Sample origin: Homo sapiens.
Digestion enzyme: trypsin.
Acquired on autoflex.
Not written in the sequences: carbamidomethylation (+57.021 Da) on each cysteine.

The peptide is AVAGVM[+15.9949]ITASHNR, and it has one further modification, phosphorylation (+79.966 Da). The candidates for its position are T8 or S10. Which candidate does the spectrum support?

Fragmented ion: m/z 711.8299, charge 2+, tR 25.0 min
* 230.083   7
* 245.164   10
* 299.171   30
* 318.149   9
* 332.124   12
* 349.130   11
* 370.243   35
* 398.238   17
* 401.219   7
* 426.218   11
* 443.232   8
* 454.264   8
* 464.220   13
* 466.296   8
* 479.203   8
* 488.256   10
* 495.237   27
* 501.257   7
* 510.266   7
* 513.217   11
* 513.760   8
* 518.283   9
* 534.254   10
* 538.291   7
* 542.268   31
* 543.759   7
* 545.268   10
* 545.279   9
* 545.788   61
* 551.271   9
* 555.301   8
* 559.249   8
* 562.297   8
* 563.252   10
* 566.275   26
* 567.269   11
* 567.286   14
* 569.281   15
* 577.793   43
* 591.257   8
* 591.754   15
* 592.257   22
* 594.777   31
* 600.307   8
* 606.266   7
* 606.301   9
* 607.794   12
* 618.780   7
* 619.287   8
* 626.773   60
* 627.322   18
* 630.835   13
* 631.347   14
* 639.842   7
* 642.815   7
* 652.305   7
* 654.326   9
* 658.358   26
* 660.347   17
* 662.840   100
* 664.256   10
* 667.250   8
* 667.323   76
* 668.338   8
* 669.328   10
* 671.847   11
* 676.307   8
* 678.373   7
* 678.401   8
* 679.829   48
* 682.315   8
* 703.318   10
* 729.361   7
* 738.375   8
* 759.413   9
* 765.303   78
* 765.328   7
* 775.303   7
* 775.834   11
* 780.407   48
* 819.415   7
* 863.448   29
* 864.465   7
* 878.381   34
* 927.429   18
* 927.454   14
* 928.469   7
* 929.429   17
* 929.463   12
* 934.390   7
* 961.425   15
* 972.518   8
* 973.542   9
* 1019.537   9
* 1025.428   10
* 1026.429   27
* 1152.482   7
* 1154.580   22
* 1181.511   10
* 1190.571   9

S10 is the modified position, so the peptide reads AVAGVM[+15.9949]ITAS[+79.9663]HNR. Placement on S10 fits y5 at 664.256 and b8 at 759.413; placement on T8 does not.

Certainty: 0.99
Fragment assignments: [(662.840, "precursor-H3PO4++"), (765.303, "y6"), (667.323, "y6-H3PO4"), (626.773, "y11++"), (780.407, "y7-H3PO4"), (679.829, "precursor-CH4SO++"), (577.793, "y11-H3PO4++"), (370.243, "a5"), (878.381, "y7"), (594.777, "y11-CH4SO++"), (542.268, "y10-H3PO4++"), (299.171, "b4"), (495.237, "y4-H3PO4"), (658.358, "b7"), (566.275, "y5-H3PO4"), (1154.580, "y11-H3PO4"), (627.322, "y12-H3PO4++"), (398.238, "b5"), (961.425, "y8-CH4SO"), (927.454, "y8-H3PO4"), (464.220, "y8-H3PO4++"), (426.218, "y3"), (513.217, "y8++"), (664.256, "y5"), (703.318, "precursor-NH3++"), (1025.428, "y8"), (1181.511, "y10"), (545.279, "b6"), (759.413, "b8"), (591.257, "y10++"), (513.760, "y9-H3PO4++"), (676.307, "y12++")]